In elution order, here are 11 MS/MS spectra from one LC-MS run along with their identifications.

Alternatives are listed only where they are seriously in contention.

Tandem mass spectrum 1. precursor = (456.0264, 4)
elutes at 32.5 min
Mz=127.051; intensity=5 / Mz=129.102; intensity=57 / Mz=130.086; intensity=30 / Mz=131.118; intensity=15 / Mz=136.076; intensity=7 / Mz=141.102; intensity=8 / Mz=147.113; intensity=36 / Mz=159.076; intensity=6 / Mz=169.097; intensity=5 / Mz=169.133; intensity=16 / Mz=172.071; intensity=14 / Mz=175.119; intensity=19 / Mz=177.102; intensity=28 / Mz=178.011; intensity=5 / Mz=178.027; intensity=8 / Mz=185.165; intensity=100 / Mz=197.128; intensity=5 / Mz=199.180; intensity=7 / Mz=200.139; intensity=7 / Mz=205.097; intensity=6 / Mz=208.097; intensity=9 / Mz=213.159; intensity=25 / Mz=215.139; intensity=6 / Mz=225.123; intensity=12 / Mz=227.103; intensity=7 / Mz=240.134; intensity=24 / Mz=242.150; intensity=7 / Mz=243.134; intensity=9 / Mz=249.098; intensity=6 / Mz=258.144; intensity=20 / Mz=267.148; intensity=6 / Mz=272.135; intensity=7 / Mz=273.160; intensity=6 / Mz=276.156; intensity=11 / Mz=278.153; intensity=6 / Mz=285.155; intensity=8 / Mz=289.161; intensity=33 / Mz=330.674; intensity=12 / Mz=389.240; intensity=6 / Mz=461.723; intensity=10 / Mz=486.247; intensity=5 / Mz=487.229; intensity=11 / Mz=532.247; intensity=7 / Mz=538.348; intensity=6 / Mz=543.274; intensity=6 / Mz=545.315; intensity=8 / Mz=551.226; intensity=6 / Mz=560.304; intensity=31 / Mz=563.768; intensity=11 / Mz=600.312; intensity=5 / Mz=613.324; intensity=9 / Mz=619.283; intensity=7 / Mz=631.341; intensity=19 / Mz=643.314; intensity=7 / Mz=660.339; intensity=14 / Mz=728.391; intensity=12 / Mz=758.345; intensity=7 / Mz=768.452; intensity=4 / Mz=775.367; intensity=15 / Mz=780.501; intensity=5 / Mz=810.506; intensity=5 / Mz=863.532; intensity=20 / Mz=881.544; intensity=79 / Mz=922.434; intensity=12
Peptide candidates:
* VITKKPELLAPAGNLEK, probability 0.90
Mods: none
Organism: Priestia megaterium
Measured neutral mass: 1820.076 Da
What each peak is: 129.102 (y1-H2O); 130.086 (y1-NH3); 147.113 (y1); 185.165 (a2); 213.159 (b2); 240.134 (int APA); 258.144 (y2-H2O); 276.156 (y2); 285.155 (int GNL); 389.240 (y3); 538.348 (b10-H2O++); 543.274 (y5-NH3); 560.304 (y5); 631.341 (y6); 728.391 (y7)
Looks chimeric with: LQGFFDDRNQK, 3+, precursor 456.56. Ions: 242.150 (b2); 545.315 (y4); 660.339 (y5); 775.367 (y6); 922.434 (y7)

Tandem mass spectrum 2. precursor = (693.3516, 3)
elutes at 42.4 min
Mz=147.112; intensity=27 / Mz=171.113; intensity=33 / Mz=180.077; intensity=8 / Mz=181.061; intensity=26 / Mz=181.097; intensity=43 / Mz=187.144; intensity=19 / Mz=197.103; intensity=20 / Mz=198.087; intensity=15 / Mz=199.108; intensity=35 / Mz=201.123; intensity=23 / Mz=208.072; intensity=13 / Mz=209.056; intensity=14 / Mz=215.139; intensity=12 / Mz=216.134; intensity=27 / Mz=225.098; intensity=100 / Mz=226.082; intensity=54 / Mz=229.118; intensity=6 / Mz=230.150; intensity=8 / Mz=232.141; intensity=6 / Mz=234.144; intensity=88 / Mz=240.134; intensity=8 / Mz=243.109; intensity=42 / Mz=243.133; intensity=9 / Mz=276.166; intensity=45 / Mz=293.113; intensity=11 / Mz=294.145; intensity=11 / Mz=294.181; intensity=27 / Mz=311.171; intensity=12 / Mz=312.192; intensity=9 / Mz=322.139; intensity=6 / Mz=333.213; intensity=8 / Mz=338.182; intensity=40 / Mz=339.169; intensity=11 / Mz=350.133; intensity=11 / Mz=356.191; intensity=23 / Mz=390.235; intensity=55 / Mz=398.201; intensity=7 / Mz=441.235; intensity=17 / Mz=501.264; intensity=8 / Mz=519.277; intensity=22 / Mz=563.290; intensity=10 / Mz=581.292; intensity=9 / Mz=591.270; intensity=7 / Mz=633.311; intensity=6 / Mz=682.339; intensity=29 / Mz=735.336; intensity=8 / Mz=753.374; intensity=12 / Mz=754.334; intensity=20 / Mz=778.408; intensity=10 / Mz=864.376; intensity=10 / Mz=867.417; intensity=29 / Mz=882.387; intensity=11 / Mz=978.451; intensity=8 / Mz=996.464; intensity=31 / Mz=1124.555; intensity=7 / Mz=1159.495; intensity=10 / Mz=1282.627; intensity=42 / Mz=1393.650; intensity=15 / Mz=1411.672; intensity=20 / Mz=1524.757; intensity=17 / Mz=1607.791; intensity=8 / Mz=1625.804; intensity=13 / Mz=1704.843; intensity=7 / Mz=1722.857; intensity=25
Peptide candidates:
* QNLPTLEGTKENAYEGVSK, probability 0.99
Mods: none
Organism: Priestia megaterium
Measured neutral mass: 2077.033 Da
What each peak is: 147.112 (y1); 171.113 (int PT-CO); 181.097 (int PT-H2O); 187.144 (int TL-CO); 199.108 (int PT); 215.139 (int TL); 216.134 (y2-H2O); 225.098 (b2-H2O); 226.082 (b2-NH3); 230.150 (int TK); 234.144 (y2); 243.109 (b2); 243.133 (int LE); 293.113 (int YE); 294.181 (int LPT-H2O); 312.192 (int LPT); 333.213 (y3); 338.182 (b3-H2O); 339.169 (b3-NH3); 350.133 (int YEG); 356.191 (b3); 390.235 (y4); 441.235 (int PTLE); 501.264 (y5-H2O); 519.277 (y5); 633.311 (y12-NH3++); 682.339 (y6); 753.374 (y7); 778.408 (b7-H2O); 867.417 (y8); 978.451 (y9-H2O); 996.464 (y9); 1124.555 (y10); 1282.627 (y12); 1393.650 (y13-H2O); 1411.672 (y13); 1524.757 (y14); 1607.791 (y15-H2O); 1625.804 (y15); 1704.843 (y16-H2O); 1722.857 (y16)

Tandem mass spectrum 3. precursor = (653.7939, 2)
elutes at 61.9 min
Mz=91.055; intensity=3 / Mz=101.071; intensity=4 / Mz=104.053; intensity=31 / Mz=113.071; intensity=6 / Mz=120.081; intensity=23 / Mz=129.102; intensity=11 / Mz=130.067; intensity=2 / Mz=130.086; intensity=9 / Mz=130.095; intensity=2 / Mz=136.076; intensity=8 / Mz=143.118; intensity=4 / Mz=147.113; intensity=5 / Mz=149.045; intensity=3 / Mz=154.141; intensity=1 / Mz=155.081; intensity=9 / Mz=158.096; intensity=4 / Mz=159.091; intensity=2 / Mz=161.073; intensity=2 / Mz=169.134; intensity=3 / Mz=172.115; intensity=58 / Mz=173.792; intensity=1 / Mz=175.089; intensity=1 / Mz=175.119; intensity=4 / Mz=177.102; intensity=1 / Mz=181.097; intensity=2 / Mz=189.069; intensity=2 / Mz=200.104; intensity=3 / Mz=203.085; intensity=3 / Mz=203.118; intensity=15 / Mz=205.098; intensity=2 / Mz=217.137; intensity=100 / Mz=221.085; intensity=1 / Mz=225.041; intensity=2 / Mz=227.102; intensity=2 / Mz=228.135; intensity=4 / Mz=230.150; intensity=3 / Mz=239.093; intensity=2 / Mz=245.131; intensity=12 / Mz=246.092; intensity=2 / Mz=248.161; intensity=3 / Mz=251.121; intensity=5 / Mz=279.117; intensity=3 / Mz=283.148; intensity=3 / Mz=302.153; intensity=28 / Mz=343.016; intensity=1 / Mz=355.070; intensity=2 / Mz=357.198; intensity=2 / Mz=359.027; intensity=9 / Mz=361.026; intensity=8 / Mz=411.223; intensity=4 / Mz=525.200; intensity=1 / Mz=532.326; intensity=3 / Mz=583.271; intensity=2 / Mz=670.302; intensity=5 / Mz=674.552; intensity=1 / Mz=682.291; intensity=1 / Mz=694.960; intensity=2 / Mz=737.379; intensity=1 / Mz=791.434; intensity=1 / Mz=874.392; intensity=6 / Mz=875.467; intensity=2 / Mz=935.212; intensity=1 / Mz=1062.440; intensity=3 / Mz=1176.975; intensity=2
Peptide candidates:
* MIGMGFSGDYTK, probability 0.99
Mods: none
Organism: Priestia megaterium
Measured neutral mass: 1305.573 Da
What each peak is: 104.053 (M immonium); 120.081 (F immonium); 129.102 (y1-H2O); 130.086 (y1-NH3); 136.076 (Y immonium); 147.113 (y1); 161.073 (int GM-CO); 177.102 (int GF-CO); 189.069 (int GM); 205.098 (int GF); 217.137 (a2); 230.150 (y2-H2O); 245.131 (b2); 246.092 (int GMG); 248.161 (y2); 302.153 (b3); 411.223 (y3); 583.271 (y5); 670.302 (y6); 874.392 (y8)

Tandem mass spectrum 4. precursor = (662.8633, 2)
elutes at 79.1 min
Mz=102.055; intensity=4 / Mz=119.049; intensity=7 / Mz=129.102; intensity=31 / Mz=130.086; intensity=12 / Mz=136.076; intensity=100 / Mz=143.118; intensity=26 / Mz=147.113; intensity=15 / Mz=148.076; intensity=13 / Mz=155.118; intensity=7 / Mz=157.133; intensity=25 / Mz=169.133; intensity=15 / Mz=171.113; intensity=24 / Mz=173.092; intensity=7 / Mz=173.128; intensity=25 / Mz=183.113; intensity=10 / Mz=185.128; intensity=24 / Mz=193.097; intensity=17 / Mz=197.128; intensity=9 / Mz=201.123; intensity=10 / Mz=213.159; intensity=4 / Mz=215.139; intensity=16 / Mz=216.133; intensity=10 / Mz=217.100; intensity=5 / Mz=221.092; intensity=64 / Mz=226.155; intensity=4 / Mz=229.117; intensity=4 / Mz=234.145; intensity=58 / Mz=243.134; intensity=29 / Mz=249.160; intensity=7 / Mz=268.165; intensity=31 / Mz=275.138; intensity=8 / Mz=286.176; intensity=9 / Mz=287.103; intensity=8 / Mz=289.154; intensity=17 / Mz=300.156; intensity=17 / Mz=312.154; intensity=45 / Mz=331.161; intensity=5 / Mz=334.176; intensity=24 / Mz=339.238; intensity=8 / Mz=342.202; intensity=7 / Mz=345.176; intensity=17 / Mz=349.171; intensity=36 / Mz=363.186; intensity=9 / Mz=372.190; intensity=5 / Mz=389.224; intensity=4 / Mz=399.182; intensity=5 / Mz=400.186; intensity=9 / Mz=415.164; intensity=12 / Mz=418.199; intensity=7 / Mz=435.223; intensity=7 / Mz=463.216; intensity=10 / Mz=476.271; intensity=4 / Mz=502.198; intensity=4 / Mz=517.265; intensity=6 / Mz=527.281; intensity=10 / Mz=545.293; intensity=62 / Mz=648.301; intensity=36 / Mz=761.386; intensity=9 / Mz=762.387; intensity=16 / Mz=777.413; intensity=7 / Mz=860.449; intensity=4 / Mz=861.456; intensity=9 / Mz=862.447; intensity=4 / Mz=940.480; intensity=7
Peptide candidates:
* LATVYLGMIESK, probability 0.99
Mods: none
Organism: Priestia megaterium
Measured neutral mass: 1323.712 Da
What each peak is: 102.055 (E immonium); 129.102 (y1-H2O); 130.086 (y1-NH3); 136.076 (Y immonium); 147.113 (y1); 157.133 (a2); 185.128 (b2); 216.133 (y2-H2O); 234.145 (y2); 268.165 (b3-H2O); 286.176 (b3); 345.176 (y3-H2O); 363.186 (y3); 435.223 (int ATVY); 476.271 (y4); 777.413 (y7); 940.480 (y8)
Looks chimeric with: YGLEVLCPVDSK, 2+, precursor 661.84. Ions: 221.092 (b2); 334.176 (b3); 349.171 (y3); 463.216 (b4); 545.293 (y5); 648.301 (y6); 761.386 (y7); 860.449 (y8)

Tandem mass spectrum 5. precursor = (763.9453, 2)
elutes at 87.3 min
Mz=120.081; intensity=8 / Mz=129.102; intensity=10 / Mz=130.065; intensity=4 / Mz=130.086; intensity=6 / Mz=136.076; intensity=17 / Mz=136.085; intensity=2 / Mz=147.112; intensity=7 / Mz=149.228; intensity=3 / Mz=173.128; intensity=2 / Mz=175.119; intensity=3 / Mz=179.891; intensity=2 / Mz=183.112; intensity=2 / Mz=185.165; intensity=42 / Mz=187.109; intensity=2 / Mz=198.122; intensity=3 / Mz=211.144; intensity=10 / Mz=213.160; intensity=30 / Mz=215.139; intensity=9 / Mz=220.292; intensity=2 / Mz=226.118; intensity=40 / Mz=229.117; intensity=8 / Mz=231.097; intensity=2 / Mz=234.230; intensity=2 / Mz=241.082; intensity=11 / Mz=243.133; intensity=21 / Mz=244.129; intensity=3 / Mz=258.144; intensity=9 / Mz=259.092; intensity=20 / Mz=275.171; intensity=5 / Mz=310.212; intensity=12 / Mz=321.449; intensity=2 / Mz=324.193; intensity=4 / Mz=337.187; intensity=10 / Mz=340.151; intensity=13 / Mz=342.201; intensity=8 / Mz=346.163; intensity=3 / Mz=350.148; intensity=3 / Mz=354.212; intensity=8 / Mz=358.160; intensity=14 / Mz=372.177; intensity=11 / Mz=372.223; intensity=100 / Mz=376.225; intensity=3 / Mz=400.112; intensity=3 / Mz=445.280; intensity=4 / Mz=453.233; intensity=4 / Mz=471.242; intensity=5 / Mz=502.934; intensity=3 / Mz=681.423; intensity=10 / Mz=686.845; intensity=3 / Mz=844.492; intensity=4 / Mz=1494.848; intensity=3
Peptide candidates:
* VLEEVIYPLVPQK, probability 0.99
Mods: none
Measured neutral mass: 1525.876 Da
What each peak is: 129.102 (y1-H2O); 130.086 (y1-NH3); 136.076 (Y immonium); 147.112 (y1); 185.165 (a2); 198.122 (int PQ-CO); 211.144 (int PL); 213.160 (b2); 215.139 (int LE-CO); 226.118 (int PQ); 229.117 (int EV); 231.097 (int EE-CO); 241.082 (int EE-H2O); 243.133 (int LE); 258.144 (y2-NH3); 259.092 (int EE); 275.171 (y2); 310.212 (int PLV); 324.193 (b3-H2O); 340.151 (int EEV-H2O); 342.201 (b3); 354.212 (y3-H2O); 358.160 (int EEV); 372.177 (int LEE); 372.223 (y3); 376.225 (int VIY); 453.233 (b4-H2O); 471.242 (b4); 681.423 (y6); 844.492 (y7)

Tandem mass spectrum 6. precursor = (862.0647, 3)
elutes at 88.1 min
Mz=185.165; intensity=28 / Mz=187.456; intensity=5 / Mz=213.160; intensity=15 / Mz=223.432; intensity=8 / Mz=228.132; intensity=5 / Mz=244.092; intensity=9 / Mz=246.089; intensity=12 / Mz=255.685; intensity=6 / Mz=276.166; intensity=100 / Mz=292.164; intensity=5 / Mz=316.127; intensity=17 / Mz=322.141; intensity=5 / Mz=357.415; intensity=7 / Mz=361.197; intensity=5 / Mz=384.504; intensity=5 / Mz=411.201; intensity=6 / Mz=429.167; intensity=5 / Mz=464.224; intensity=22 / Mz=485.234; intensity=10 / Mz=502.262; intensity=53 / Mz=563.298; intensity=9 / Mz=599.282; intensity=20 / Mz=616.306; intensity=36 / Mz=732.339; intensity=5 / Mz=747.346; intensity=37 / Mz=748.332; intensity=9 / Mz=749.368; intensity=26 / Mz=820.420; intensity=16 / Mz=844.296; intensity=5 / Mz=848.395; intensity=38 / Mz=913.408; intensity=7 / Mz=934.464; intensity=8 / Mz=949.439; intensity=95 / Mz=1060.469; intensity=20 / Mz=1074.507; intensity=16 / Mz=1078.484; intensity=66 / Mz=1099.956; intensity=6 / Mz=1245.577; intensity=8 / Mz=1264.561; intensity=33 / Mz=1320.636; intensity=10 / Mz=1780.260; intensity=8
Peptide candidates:
* YKGLGEMNADQLWETTMNPETR, probability 0.90
Mods: none
Organism: Priestia megaterium
Measured neutral mass: 2583.172 Da
What each peak is: 228.132 (int GLG); 244.092 (int DQ); 246.089 (int MN); 276.166 (y2); 292.164 (b2); 316.127 (int WE); 485.234 (y4-NH3); 502.262 (y4); 599.282 (y5-NH3); 616.306 (y5); 747.346 (y6); 848.395 (y7); 949.439 (y8); 1060.469 (y9-H2O); 1078.484 (y9); 1264.561 (y10); 1320.636 (b12)

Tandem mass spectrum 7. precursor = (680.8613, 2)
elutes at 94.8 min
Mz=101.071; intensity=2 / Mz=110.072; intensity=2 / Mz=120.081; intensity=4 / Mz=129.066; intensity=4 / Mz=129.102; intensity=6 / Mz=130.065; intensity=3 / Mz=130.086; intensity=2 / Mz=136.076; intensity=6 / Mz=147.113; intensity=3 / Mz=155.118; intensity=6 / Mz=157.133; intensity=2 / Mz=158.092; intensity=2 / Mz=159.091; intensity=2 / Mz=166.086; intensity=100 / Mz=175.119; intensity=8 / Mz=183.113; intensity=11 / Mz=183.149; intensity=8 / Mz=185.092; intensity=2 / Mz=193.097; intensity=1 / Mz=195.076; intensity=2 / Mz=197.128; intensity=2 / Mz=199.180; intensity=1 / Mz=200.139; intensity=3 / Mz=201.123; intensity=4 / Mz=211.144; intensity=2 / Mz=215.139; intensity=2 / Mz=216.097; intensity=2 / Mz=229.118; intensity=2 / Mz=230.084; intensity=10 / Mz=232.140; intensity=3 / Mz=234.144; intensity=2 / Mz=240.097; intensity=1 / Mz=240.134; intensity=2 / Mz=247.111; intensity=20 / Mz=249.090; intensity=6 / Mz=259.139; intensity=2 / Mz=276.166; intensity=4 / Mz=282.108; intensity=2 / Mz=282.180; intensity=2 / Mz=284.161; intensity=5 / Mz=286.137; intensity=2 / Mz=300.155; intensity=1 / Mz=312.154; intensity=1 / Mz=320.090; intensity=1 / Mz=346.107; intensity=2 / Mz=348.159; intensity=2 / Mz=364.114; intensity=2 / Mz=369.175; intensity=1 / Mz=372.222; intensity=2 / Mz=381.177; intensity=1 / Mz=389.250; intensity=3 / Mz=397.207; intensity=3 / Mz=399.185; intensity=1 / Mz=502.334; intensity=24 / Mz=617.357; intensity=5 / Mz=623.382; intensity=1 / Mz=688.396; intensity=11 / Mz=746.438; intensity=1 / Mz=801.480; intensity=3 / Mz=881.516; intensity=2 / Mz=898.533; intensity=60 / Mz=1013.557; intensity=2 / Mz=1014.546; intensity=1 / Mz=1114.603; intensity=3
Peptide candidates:
* VM(+15.99)TDPIADLLTR, probability 0.99
Mods: oxidation on M2
Organism: Priestia megaterium
Measured neutral mass: 1359.708 Da
What each peak is: 158.092 (y1-NH3); 175.119 (y1); 183.113 (b2-CH4SO); 247.111 (b2); 259.139 (y2-NH3); 276.166 (y2); 282.180 (int PIA); 284.161 (b3-CH4SO); 300.155 (int IAD); 346.107 (int M(+15.99)TD-H2O); 348.159 (b3); 364.114 (int M(+15.99)TD); 372.222 (y3-NH3); 389.250 (y3); 397.207 (int DPIA); 399.185 (b4-CH4SO); 502.334 (y4); 617.357 (y5); 688.396 (y6); 801.480 (y7); 898.533 (y8); 1013.557 (y9); 1114.603 (y10)

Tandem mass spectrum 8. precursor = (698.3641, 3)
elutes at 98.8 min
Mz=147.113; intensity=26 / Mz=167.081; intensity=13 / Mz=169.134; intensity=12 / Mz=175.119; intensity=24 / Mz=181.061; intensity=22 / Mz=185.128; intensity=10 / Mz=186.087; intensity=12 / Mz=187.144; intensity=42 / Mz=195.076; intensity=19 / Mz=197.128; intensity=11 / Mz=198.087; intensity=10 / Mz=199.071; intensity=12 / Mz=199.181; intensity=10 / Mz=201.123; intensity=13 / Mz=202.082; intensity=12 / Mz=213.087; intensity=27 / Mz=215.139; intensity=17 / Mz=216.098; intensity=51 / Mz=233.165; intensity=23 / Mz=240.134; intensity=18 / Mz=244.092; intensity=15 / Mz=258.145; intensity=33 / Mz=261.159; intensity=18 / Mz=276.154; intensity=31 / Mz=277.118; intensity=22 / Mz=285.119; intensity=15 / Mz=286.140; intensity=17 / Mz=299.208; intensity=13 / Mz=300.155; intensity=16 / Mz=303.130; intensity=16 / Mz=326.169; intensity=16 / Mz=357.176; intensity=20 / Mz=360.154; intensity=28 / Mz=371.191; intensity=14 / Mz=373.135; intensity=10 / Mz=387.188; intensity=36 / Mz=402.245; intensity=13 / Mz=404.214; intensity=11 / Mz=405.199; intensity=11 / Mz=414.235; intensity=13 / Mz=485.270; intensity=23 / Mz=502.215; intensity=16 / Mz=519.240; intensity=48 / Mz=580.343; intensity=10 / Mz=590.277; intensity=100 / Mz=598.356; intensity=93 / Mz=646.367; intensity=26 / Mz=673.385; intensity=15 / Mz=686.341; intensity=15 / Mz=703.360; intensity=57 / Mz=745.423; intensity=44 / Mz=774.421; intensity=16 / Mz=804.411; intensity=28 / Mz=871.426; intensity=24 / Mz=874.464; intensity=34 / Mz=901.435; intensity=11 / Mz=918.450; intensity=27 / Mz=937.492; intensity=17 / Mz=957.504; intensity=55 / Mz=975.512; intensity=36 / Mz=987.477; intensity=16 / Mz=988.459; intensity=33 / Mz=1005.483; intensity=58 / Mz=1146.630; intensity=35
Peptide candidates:
* KAVDALFETISNTLANEEK, probability 0.99
Mods: none
Organism: Priestia megaterium
Measured neutral mass: 2092.070 Da
What each peak is: 147.113 (y1); 185.128 (int AL); 186.087 (int AN); 187.144 (int TI-CO); 197.128 (int TI-H2O); 198.087 (int NT-H2O); 201.123 (int IS); 202.082 (int SN); 215.139 (int TI); 216.098 (int NT); 233.165 (int LF-CO); 244.092 (int NE); 258.145 (y2-H2O); 261.159 (int LF); 276.154 (y2); 277.118 (int FE); 285.119 (int SNT-H2O); 286.140 (int AVD); 299.208 (b3); 300.155 (int DAL); 303.130 (int SNT); 357.176 (int AVDA); 373.135 (int NEE); 387.188 (y3-H2O); 405.199 (y3); 414.235 (b4); 485.270 (b5); 502.215 (y4-NH3); 519.240 (y4); 580.343 (b6-H2O); 590.277 (y5); 598.356 (b6); 686.341 (y6-NH3); 703.360 (y6); 745.423 (b7); 804.411 (y7); 874.464 (b8); 918.450 (y8); 957.504 (b9-H2O); 975.512 (b9); 987.477 (y9-H2O); 988.459 (y9-NH3); 1005.483 (y9)

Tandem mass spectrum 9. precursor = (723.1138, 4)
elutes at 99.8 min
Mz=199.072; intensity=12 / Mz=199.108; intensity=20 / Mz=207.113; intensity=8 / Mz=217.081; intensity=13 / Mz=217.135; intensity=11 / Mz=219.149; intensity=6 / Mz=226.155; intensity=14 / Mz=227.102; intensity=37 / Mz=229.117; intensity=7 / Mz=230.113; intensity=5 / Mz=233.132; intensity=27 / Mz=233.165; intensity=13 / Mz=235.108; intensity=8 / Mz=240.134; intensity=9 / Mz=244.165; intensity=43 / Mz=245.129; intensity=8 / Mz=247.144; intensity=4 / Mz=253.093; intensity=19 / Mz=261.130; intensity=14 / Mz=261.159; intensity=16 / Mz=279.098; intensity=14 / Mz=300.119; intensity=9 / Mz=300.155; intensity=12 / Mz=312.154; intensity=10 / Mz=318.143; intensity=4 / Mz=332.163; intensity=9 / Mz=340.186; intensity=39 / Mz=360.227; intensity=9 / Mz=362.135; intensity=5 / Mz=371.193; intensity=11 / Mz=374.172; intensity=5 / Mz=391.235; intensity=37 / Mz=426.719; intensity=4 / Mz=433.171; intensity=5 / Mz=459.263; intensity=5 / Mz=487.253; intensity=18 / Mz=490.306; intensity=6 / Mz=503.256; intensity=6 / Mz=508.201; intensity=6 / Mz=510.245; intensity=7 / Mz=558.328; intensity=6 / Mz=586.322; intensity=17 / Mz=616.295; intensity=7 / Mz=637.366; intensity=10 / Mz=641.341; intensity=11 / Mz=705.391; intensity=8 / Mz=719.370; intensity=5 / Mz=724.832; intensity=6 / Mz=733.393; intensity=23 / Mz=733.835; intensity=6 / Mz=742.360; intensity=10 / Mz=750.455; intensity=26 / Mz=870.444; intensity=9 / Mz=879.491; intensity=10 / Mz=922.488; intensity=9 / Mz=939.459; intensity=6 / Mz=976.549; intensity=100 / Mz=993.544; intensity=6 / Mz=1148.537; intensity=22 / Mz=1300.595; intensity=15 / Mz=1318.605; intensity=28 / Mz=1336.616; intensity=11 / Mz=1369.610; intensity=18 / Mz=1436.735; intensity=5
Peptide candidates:
* HDKFLTGAYDTSFIDTTPELFVFPK, probability 0.99
Mods: none
Organism: Priestia megaterium
Measured neutral mass: 2888.426 Da
What each peak is: 199.072 (int DT-H2O); 199.108 (int TP); 207.113 (int AY-CO); 217.081 (int DT); 217.135 (int FP-CO); 219.149 (int FV-CO); 226.155 (y2-H2O); 227.102 (int PE); 229.117 (int ID); 230.113 (int TGA); 233.165 (int FL-CO); 235.108 (int AY); 244.165 (y2); 245.129 (int FP); 247.144 (int FV); 253.093 (b2); 261.159 (int FL); 279.098 (int YD); 300.155 (int TTP); 340.186 (int PEL); 360.227 (int LFV); 391.235 (y3); 426.719 (b8-H2O++); 487.253 (int PELF); 490.306 (y4); 510.245 (b4-H2O); 586.322 (int PELFV); 616.295 (b11-H2O++); 637.366 (y5); 641.341 (b5); 733.393 (int PELFVF); 733.835 (b13-NH3++); 750.455 (y6); 870.444 (b8); 879.491 (y7); 976.549 (y8); 1148.537 (b10); 1318.605 (b12-H2O); 1336.616 (b12)

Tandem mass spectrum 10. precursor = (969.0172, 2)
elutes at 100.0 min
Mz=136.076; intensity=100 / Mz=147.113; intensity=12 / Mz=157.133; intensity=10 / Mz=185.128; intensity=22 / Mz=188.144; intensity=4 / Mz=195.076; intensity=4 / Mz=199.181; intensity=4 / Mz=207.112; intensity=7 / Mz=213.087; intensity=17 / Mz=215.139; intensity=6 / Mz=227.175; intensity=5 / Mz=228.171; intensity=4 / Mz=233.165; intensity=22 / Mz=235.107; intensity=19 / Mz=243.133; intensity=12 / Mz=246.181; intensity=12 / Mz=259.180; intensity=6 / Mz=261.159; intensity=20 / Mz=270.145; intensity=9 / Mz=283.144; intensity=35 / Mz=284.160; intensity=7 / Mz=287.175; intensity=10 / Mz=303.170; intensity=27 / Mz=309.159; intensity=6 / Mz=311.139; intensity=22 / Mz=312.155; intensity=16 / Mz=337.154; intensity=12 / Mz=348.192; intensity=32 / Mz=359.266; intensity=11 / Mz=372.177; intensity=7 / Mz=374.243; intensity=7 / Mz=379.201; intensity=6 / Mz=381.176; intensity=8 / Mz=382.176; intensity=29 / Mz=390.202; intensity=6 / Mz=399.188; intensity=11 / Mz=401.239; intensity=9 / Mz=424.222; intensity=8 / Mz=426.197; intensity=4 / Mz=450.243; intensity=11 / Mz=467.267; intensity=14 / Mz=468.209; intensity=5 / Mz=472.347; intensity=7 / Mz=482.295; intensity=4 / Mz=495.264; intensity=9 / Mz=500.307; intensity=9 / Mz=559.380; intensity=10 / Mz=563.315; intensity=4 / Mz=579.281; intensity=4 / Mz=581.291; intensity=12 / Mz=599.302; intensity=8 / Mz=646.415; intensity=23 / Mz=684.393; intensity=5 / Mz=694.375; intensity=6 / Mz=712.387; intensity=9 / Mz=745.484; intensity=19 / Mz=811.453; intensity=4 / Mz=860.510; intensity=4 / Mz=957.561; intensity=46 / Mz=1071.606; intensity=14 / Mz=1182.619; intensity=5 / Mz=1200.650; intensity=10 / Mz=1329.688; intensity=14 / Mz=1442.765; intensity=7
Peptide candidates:
* LAYFLEENPDVSSLLVK, probability 0.99
Mods: none
Organism: Priestia megaterium
Measured neutral mass: 1936.020 Da
What each peak is: 136.076 (Y immonium); 147.113 (y1); 157.133 (a2); 185.128 (b2); 199.181 (int LL-CO); 207.112 (int AY-CO); 213.087 (int PD); 215.139 (int LE-CO); 227.175 (int LL); 228.171 (y2-H2O); 233.165 (int FL-CO); 235.107 (int AY); 243.133 (int LE); 246.181 (y2); 261.159 (int FL); 283.144 (int YF-CO); 311.139 (int YF); 312.155 (int PDV); 348.192 (b3); 359.266 (y3); 372.177 (int LEE); 382.176 (int AYF); 390.202 (int FLE); 399.188 (int PDVS); 401.239 (int SSLL); 424.222 (int YFL); 426.197 (int NPDV); 467.267 (a4); 472.347 (y4); 495.264 (b4); 559.380 (y5); 599.302 (int PDVSSL); 646.415 (y6); 745.484 (y7); 860.510 (y8); 957.561 (y9); 1071.606 (y10); 1200.650 (y11); 1329.688 (y12); 1442.765 (y13)

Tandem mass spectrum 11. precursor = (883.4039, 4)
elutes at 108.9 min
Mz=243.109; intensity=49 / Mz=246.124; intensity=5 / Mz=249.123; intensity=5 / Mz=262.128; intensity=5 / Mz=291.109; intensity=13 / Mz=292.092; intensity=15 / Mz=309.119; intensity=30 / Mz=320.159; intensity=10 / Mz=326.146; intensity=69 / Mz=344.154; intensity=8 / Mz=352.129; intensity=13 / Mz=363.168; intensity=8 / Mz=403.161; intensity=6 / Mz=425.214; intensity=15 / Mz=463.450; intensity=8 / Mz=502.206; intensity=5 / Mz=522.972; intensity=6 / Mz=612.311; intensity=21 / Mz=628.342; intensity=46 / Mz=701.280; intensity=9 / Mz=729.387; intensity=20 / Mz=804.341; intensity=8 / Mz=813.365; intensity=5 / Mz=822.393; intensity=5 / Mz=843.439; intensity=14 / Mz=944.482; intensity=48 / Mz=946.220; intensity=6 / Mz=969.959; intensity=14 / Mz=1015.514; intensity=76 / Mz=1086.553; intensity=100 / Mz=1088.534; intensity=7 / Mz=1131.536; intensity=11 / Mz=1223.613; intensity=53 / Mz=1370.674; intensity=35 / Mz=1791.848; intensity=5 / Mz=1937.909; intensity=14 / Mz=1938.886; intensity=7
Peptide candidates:
* NQTVYGMVDMMSHVFEQYFHAATNTPLQDR, probability 0.90
Mods: none
Organism: Priestia megaterium
Measured neutral mass: 3529.586 Da
What each peak is: 243.109 (b2); 320.159 (int VYG); 326.146 (b3-H2O); 344.154 (b3); 403.161 (int GMVD); 425.214 (b4-H2O); 612.311 (y11++); 628.342 (y5); 729.387 (y6); 822.393 (y14-H2O++); 843.439 (y7); 944.482 (y8); 1015.514 (y9); 1086.553 (y10); 1223.613 (y11); 1370.674 (y12); 1937.909 (y16)

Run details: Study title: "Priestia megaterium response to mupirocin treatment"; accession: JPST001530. Sample: Priestia megaterium NBRC 15308 = ATCC 14581. Sample details: strain: NBRC 15308 (ATCC 14581). Proteins were cut into peptides with trypsin. MS/MS acquired on Q Exactive.